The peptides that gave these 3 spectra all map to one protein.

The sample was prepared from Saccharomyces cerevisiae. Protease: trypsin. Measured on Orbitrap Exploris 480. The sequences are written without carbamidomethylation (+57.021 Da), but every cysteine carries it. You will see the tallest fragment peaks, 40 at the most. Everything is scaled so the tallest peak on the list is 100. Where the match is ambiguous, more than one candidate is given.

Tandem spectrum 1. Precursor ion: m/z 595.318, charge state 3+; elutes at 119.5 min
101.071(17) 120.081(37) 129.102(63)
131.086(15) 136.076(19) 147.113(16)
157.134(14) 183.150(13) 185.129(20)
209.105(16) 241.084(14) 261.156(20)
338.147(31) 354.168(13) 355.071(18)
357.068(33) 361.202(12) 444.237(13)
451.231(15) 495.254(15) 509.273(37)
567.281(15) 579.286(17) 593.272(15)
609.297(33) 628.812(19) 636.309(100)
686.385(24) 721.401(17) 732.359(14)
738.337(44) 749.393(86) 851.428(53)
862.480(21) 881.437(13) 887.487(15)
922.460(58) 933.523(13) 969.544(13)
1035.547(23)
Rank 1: AHEIQGIIALENSFNK [99%]
Ion assignments:
- 636.309: b6
- 749.393: b7
- 129.102: y1-H2O
- 922.460: y8
- 851.428: y7
- 738.337: y6
- 120.081: immonium F
- 509.273: y9-H2O 2+
- 609.297: y5
- 338.147: b3
- 1035.547: y9
- 862.480: b8
- 261.156: y2
- 185.129: internal-IA
- 579.286: b5
- 101.071: immonium Q
- 721.401: a7
- 147.113: y1
- 209.105: b2
- 495.254: y4
- 451.231: b4
- 732.359: b7-NH3
- 157.134: internal-IA-CO
- 933.523: b9

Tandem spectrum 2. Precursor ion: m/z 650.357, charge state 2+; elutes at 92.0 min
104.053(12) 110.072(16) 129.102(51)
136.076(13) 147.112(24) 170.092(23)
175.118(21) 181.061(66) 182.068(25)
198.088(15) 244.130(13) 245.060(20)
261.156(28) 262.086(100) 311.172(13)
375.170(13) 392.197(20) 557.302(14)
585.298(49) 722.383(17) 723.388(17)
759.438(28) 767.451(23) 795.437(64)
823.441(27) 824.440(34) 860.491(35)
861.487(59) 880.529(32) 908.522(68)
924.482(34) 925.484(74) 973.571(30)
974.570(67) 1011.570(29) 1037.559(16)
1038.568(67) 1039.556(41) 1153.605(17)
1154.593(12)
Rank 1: REEGIPLLMNK [99%]
Ion assignments:
- 908.522: b8
- 795.437: b7
- 129.102: y1-H2O
- 585.298: b5
- 1039.556: b9
- 880.529: a8
- 1011.570: a9
- 261.156: y2
- 147.112: y1
- 392.197: y3
- 1153.605: b10
- 557.302: a5
- 244.130: y2-NH3
- 375.170: y3-NH3
- 104.053: immonium M

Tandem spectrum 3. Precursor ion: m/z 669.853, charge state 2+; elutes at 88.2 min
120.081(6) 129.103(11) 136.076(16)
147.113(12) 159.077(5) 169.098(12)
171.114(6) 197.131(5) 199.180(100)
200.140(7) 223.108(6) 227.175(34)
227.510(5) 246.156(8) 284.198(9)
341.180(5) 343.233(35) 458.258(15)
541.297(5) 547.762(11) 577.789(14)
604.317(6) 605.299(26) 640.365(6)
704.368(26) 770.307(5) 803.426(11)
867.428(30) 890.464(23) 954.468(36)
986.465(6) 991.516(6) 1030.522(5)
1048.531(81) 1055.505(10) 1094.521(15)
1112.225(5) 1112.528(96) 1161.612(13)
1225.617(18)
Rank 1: ILGTSYVM[Oxidation]DPVK [99%]
Ion assignments:
- 199.180: a2
- 1112.528: y10
- 1048.531: y10-CH4SO
- 954.468: y8
- 343.233: y3
- 227.175: b2
- 867.428: y7
- 704.368: y6
- 605.299: y5
- 890.464: y8-CH4SO
- 1225.617: y11
- 136.076: immonium Y
- 1094.521: y10-H2O
- 458.258: y4
- 1161.612: y11-CH4SO
- 147.113: y1
- 129.103: y1-H2O
- 547.762: y10-H2O 2+
- 803.426: y7-CH4SO
- 1055.505: y9
- 284.198: b3
- 640.365: y6-CH4SO
- 171.114: internal-LG
- 604.317: y11-H2O 2+
- 991.516: y9-CH4SO
- 159.077: internal-GT
- 541.297: y5-CH4SO

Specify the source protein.
Probable 2-methylcitrate dehydratase (PDH1, Q12428).

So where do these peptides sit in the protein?
ILGTSYVMDPVK (101-112), AHEIQGIIALENSFNK (179-194), REEGIPLLMNK (463-473).

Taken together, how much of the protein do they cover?
39 of the 516 residues, or 8%.